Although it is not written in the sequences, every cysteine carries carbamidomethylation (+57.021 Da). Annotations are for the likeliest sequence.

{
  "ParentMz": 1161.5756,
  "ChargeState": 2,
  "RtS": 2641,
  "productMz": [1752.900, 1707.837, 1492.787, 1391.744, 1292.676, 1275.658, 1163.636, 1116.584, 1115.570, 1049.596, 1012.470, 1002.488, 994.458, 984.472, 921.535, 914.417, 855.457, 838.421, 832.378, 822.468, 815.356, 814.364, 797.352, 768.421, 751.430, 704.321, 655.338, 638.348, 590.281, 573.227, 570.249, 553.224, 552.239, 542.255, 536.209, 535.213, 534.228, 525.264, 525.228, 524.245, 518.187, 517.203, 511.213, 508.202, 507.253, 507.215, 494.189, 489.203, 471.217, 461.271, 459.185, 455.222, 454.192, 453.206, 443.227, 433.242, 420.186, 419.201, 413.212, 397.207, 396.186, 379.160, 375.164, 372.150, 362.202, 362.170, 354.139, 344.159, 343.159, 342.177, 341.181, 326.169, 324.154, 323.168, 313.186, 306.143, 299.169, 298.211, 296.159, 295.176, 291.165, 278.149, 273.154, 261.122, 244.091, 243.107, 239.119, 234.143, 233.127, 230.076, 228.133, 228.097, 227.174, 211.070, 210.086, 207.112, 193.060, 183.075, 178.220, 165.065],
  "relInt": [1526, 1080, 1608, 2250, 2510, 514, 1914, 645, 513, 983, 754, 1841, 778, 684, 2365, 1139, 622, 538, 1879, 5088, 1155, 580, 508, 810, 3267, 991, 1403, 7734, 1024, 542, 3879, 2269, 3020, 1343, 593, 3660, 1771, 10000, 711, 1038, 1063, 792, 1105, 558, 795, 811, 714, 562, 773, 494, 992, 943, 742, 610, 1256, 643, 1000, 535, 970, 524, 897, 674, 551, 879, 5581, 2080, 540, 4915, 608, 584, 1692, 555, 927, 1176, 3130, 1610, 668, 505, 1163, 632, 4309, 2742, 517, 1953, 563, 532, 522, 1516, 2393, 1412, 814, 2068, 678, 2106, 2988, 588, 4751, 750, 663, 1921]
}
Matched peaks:
* 234.143 = y(2)
* 291.165 = y(3)
* 362.202 = y(4)
* 525.264 = y(5)
* 638.348 = y(6)
* 751.430 = y(7)
* 822.468 = y(8)
* 921.535 = y(9)
* 1049.596 = y(10)
* 1163.636 = y(11)
* 1292.676 = y(12)
* 1391.744 = y(13)
* 1492.787 = y(14)
* 1752.900 = y(16)
* 228.097 = b(2)
* 341.181 = b(3)
* 455.222 = b(4)
* 570.249 = b(5)
* 273.154 = y(3)-H2O
* 507.253 = y(5)-H2O
* 1275.658 = y(12)-NH3
* 210.086 = b(2)-H2O
* 211.070 = b(2)-NH3
* 323.168 = b(3)-H2O
* 324.154 = b(3)-NH3
* 552.239 = b(5)-H2O
* 553.224 = b(5)-NH3
* 1012.470 = b(9)-H2O
* 313.186 = a(3)
* 542.255 = a(5)
* 227.174 = internal-II
* 228.133 = internal-LN
* 230.076 = internal-ND
* 233.127 = internal-PY-CO
* 243.107 = internal-NQ
* 244.091 = internal-EN
* 261.122 = internal-PY
* 298.211 = internal-AII
* 299.169 = internal-QVA
* 342.177 = internal-NQV
* 343.159 = internal-LND
* 344.159 = internal-PYT-H2O
* 354.139 = internal-ENQ-H2O
* 362.170 = internal-PYT
* 372.150 = internal-ENQ
* 379.160 = internal-YAGS
* 413.212 = internal-NQVA
* 461.271 = internal-AIIY
* 471.217 = internal-VENQ
* 590.281 = internal-PYTVE
* 704.321 = internal-PYTVEN
Candidate sequences:
1. [+42.0106]-QGLNDPYTVENQVAIIYAGSK, medium
Precursor neutral mass: 2321.137 Da

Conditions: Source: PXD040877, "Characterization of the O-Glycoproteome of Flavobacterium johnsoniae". Source organism: Flavobacterium johnsoniae UW101. Sample details: strain: UW101; material: soluble fraction; extract: SDS-PAGE gel bands, trypsin digest. The protease used was trypsin. Acquisition was done on Orbitrap Fusion Lumos.